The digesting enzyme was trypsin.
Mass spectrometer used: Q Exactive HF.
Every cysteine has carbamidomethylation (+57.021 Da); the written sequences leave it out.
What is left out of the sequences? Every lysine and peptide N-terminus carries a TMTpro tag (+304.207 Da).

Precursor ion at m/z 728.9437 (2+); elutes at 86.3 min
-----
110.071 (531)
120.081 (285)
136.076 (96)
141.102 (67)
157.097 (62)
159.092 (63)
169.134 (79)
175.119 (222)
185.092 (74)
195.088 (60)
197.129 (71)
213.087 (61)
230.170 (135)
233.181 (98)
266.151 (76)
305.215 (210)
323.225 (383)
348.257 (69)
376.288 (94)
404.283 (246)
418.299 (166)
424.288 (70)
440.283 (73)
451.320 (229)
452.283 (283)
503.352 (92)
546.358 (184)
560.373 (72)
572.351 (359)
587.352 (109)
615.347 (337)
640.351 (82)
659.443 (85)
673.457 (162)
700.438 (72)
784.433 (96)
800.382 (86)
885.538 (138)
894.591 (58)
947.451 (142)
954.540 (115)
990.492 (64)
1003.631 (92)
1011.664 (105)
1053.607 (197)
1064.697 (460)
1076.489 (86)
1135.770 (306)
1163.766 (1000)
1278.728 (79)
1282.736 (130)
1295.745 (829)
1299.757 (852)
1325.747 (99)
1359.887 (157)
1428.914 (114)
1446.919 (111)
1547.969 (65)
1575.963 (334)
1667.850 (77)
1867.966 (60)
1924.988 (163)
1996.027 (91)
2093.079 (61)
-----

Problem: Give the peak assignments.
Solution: 175.119 [y1]; 572.351 [y5]; 784.433 [y7]; 954.540 [y9]; 1053.607 [y10]; 404.283 [b1]; 503.352 [b2]; 560.373 [b3]; 673.457 [b4]; 885.538 [b6]; 376.288 [a1]; 305.215 [whole tag]

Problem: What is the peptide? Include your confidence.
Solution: {"VVGLPDLLGNR": "99%"}

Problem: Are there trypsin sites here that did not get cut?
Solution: Zero.

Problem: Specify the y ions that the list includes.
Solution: y1, y5, y7, y9 and y10.

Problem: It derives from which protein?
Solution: Telomere length regulation protein TEL2 homolog (Telo2, D3ZQ30), residues 160 to 170.